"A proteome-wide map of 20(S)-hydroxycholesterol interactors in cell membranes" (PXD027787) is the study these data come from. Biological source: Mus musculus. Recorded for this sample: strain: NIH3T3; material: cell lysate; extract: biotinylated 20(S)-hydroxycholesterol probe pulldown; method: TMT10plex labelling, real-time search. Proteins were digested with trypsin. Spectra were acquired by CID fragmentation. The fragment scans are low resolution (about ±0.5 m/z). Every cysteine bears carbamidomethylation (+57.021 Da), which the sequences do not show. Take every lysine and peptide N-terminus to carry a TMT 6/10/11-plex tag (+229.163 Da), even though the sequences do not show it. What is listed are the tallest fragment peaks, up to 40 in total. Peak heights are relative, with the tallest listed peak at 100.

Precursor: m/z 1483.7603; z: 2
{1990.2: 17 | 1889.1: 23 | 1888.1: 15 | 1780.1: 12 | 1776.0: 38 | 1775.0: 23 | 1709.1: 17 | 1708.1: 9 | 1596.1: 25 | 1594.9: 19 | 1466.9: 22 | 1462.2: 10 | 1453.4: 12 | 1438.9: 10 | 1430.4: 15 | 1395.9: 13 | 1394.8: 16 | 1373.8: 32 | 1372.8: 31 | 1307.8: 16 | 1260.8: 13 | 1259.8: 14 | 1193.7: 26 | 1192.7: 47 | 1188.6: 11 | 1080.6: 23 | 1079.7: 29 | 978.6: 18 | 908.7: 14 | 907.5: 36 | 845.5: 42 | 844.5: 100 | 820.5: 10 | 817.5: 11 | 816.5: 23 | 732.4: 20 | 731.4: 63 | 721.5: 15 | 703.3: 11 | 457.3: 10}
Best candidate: NLCNIPCSALLSSDITASVNCAK 0.99
PTMs: only the fixed ones | Chemical formula: C118[13C]8H214N32[15N]2O41S3 | Calculated mass: 2965.5077 Da | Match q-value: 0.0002 | From protein: Lysozyme C (LYZ, P00698) | Protein positions: 92-114 | Organism: Gallus gallus | Precursor neutral mass: 2965.506 Da
What each peak is: b2 = 457.3 | a4 or y4-H2O = 703.3 | y4 = 721.5 | b4 = 731.4 | b4 isotope = 732.4 | a5 = 816.5 | y5 = 820.5 | b5 = 844.5 | b5 isotope = 845.5 | y6 = 907.5 | y6 isotope = 908.7 | y7 = 978.6 | y8 = 1079.7 | y8 isotope = 1080.6 | b8 = 1188.6 | y9 = 1192.7 | y9 isotope = 1193.7 | b9 = 1259.8 | b9 isotope = 1260.8 | y10 = 1307.8 | b10 = 1372.8 | b10 isotope = 1373.8 | y11 = 1394.8 | y11 isotope = 1395.9 | y13 = 1594.9 | y14 = 1708.1 | b14 = 1775.0 | b15 = 1888.1